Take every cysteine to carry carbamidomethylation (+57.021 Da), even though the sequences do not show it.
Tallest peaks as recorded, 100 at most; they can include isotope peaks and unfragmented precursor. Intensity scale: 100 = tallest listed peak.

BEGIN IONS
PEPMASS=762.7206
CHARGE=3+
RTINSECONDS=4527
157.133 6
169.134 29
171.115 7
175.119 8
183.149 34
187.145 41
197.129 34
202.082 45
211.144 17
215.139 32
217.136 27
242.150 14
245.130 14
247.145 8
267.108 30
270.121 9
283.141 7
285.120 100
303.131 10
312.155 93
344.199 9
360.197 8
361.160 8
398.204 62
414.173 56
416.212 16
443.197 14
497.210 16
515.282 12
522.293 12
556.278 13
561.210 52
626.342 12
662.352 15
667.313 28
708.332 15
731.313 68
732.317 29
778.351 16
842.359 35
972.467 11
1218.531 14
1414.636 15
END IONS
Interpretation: NSTIVFPLPVDMLQGIM[Oxidation]GSNH
Probability correct: 0.99
Next best: n/a
Modifications: oxidation on M17
Chemical formula: C100H160N26O31S2
Precursor mass error: +9.4 ppm
Bonds covered: 12 of 20
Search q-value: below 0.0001
Organism: Mus musculus
Explained peaks: 285.120 [b3-H2O+]; 312.155 [int. PVD]; 731.313 [y7+]; 398.204 [b4-H2O+]; 414.173 [y4+]; 561.210 [y5+]; 202.082 [b2+]; 187.145 [int. TI-CO]; 842.359 [y8-NH3+]; 183.149 [int. PL-CO]; 197.129 [int. PV]; 215.139 [int. TI]; 169.134 [int. PV-CO]; 732.317 [y7+ M+1]; 667.313 [y7-CH4SO+]; 217.136 [int. FP-CO]; 211.144 [int. PL]; 416.212 [b4+]; 497.210 [y5-CH4SO+]; 1414.636 [y13+]; 662.352 [b6+]; 1218.531 [y11+]; 245.130 [int. FP]; 242.150 [int. LQ]; 443.197 [int. PVDM]; 556.278 [int. PVDML]; 522.293 [int. PLPVD]; 515.282 [b5+]; 972.467 [y9+]; 303.131 [b3+]; 344.199 [int. VFP]; 270.121 [y2+]; 247.145 [int. VF]; 171.115 [int. GI]

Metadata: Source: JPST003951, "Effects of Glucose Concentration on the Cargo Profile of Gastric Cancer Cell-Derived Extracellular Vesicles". Sampled organism(s): Mus musculus. Experimental condition: strain: GAN-KP gastric cancer cells; material: extracellular vesicles from conditioned medium. The digesting enzyme was trypsin. Data were collected on Q Exactive.